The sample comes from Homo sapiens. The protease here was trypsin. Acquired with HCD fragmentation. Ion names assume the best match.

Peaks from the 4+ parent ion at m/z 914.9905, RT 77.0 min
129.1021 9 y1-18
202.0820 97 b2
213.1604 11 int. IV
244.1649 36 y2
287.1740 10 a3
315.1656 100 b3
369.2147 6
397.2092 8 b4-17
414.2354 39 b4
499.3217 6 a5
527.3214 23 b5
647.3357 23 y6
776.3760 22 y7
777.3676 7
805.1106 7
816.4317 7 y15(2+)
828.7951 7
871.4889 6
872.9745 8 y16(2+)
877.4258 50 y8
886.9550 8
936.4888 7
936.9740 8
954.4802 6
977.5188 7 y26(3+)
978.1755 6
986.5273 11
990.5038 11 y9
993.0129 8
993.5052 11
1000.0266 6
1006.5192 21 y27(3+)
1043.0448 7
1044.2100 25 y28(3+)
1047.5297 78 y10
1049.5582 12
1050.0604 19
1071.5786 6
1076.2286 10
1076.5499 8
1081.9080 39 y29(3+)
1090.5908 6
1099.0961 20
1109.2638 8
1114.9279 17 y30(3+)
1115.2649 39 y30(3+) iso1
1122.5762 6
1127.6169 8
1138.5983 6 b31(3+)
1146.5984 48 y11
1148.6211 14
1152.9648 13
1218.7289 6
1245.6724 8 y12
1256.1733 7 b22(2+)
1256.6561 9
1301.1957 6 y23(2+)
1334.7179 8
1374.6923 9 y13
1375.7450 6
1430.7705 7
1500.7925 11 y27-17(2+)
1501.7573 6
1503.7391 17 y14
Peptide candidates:
* SNIVLLSAEEKKEQTIEIKEEVVGLTETSSQPK (99%)
PTMs: none | Share of listed intensity explained: 74% | Backbone bonds with an ion: 19 of 32 | Protein match: B-lymphocyte antigen CD20 (MS4A1, P11836) | Position in protein: 225-257 | Organism: Homo sapiens | Precursor neutral mass: 3655.933 Da | Order taken from the database: S1-N2, A8-E10, K11-E17, T28-Q31, P32-K33